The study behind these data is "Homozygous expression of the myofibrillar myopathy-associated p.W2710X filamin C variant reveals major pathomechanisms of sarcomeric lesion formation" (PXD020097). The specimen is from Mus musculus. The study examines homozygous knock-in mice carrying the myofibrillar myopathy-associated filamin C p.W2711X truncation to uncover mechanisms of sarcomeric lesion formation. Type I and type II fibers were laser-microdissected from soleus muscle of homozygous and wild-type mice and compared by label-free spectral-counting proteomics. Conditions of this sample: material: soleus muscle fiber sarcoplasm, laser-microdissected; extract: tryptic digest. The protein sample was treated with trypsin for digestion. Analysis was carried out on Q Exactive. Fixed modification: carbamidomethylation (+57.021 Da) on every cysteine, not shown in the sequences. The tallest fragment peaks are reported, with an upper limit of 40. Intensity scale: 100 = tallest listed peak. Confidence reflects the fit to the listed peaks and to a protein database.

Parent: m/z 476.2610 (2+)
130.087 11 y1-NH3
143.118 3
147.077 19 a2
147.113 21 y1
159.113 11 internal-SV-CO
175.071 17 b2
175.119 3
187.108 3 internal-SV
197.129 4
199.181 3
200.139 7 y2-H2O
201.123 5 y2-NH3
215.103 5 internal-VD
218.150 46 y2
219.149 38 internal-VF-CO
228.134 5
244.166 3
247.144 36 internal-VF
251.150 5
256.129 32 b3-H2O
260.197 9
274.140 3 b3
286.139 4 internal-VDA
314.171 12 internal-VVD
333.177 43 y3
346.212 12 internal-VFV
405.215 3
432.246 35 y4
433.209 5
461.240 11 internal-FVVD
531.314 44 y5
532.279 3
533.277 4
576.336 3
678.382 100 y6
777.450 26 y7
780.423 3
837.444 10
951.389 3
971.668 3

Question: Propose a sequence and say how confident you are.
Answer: SSVFVVDAK
Posterior probability: 0.99

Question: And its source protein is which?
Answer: Myosin-4 (Myh4, Q5SX39), residues 36 to 44 (not unique: other genes encoding it, 1).

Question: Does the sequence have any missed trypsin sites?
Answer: None present.

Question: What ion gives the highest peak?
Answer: Ion: y6. m/z: 678.382. Corresponds to the last 6 residues (FVVDAK), charge 1+.